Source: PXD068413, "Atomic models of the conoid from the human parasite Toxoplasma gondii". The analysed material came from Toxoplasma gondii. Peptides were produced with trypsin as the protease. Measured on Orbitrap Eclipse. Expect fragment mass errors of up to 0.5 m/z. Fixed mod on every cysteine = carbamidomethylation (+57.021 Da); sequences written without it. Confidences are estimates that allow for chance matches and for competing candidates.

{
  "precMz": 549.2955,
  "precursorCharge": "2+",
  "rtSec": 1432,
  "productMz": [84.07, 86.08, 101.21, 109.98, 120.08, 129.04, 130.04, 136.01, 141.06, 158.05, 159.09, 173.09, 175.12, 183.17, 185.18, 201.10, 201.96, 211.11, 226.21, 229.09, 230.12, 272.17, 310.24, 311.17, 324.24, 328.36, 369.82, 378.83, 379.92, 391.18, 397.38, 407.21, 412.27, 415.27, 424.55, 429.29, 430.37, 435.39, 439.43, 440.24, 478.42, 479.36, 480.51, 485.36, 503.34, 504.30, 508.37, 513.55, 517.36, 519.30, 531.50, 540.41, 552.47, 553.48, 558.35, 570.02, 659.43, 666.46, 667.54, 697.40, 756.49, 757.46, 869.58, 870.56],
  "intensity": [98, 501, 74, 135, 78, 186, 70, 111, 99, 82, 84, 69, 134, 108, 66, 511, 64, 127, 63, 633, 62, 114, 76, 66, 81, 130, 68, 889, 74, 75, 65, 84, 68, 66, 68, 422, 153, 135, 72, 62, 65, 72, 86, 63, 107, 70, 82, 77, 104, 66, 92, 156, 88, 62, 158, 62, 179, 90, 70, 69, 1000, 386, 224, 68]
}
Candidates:
#1 EVLPTEPQGK (99%)
Formula: C48H80N12O17; Precursor mass error: +0.0 ppm; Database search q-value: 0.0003; From protein: Transmembrane protein (TGME49_238100, A0A125YUL0); Organism: Toxoplasma gondii; Precursor neutral mass: 1096.576 Da; Order not shown by the fragments: E1-V2, P7-K10
Fragment annotation: 86.08 [imm(L/I)], 201.10 [a2], 211.11 [b2-18], 229.09 [b2], 324.24 [b3-18], 378.83 [y7(2+)], 412.27 [y4-17], 429.29 [y4], 430.37 [y4 13C], 435.39 [y8(2+)], 439.43 [b4], 558.35 [y5], 659.43 [y6], 756.49 [y7], 757.46 [y7 13C], 869.58 [y8], 870.56 [y8 13C]